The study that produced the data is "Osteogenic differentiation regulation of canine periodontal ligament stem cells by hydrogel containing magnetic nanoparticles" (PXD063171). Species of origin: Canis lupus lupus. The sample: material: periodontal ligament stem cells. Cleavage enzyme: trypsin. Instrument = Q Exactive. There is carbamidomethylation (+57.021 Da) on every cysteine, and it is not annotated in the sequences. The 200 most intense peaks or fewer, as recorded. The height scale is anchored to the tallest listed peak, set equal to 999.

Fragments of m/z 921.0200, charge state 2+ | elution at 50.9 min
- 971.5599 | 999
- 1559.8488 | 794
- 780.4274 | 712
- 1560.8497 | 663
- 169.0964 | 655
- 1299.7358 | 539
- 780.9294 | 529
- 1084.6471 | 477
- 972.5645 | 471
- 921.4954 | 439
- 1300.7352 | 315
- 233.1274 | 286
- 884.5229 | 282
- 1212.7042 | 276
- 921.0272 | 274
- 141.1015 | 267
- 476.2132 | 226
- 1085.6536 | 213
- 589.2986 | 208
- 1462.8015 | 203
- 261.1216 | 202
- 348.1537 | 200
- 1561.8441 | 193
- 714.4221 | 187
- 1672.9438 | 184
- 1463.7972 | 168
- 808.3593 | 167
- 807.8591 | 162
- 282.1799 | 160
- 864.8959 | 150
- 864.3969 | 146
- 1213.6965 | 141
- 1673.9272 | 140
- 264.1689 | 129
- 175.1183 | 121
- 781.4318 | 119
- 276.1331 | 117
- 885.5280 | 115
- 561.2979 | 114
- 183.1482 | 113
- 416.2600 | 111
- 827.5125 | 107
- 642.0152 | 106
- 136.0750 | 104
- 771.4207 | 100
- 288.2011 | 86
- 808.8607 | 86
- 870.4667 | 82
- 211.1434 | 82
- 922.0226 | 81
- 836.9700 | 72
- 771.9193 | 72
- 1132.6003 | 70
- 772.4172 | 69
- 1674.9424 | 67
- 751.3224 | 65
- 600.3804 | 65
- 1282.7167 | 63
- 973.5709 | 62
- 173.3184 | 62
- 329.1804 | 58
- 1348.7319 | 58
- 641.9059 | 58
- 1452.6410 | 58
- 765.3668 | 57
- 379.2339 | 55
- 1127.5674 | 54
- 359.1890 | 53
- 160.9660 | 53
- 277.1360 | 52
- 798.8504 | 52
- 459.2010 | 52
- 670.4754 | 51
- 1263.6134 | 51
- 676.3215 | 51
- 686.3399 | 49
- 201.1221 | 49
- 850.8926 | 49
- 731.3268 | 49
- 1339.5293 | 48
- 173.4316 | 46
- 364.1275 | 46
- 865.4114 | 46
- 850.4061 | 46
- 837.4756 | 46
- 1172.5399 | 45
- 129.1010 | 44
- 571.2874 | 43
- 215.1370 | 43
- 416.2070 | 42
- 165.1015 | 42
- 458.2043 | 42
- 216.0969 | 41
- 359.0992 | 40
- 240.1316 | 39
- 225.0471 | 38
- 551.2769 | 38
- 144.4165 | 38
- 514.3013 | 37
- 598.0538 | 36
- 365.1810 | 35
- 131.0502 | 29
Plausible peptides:
1. APLPYSQISGLNALQLR - high, 99%
Modifications: none
Theoretical neutral mass: 1840.0207 Da
Mass error: +2.6 ppm
Share of listed intensity explained: 73%
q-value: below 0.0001
From protein: Phosphatidylinositol glycan anchor biosynthesis class S (PIGS, A0A8C0TB26)
Position in protein: 44-60
Neutral mass: 1840.025 Da
Residues whose order the peaks leave open: A1-P2, A13-L14
Peaks accounted for:
m/z 971.5599: y9
m/z 1559.8488: y14
m/z 780.4274: y14^2
m/z 1560.8497: y14 iso1
m/z 169.0964: b2
m/z 1299.7358: y12
m/z 780.9294: y14^2 iso1
m/z 1084.6471: y10
m/z 972.5645: y9 iso1
m/z 1300.7352: y12 iso1
m/z 233.1274: int. PY-CO
m/z 884.5229: y8
m/z 1212.7042: y11
m/z 141.1015: a2
m/z 476.2132: int. PYSQ
m/z 1085.6536: y10 iso1
m/z 589.2986: int. PYSQI
m/z 1462.8015: y13
m/z 261.1216: int. PY
m/z 348.1537: int. PYS
m/z 1561.8441: y14 iso2
m/z 714.4221: y6
m/z 1672.9438: y15
m/z 1463.7972: y13 iso1
m/z 282.1799: b3
m/z 264.1689: b3-H2O
m/z 175.1183: y1
m/z 781.4318: y14^2 iso2
m/z 885.5280: y8 iso1
m/z 183.1482: int. PL-CO
m/z 416.2600: y3
m/z 827.5125: y7
m/z 136.0750: immonium Y
m/z 771.4207: y14-H2O^2
m/z 288.2011: y2
m/z 870.4667: b8
m/z 211.1434: int. PL
m/z 836.9700: y15^2
m/z 771.9193: y14-H2O^2 iso1
m/z 772.4172: y14-H2O^2 iso2
m/z 600.3804: y5
m/z 1282.7167: y12-NH3
m/z 973.5709: y9 iso2
m/z 329.1804: int. SQI
m/z 379.2339: b4
m/z 201.1221: int. IS
m/z 837.4756: y15^2 iso1
m/z 216.0969: int. SQ